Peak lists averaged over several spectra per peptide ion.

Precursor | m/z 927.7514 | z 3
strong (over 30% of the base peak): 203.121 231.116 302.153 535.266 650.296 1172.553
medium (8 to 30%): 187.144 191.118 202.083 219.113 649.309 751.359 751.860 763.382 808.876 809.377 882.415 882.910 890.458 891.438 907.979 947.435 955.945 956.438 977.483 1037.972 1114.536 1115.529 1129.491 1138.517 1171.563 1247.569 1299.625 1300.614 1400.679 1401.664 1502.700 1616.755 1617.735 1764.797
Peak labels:
internal-AF-CO 191.118
internal-SN 202.083
a2 203.121
internal-AF 219.113
b2 231.116
b3 302.153
y4 535.266
b6 650.296
y10 1171.563
y10 13C 1172.553
Candidate: MVAFSNYFF(deam)DTTQGHSQINGC(cam)TVR
ID confidence: 90%
PTMs: deamidation on F9 and carbamidomethylation on C21
Calculated mass: 2780.2323 Da
Protein's organism: Escherichia coli
Stretches of unproven order: M1-V2, F4-N6, Y7-G14, H15-G20, C21-R24

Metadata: Species sampled: Escherichia coli. The data were collected using HCD fragmentation.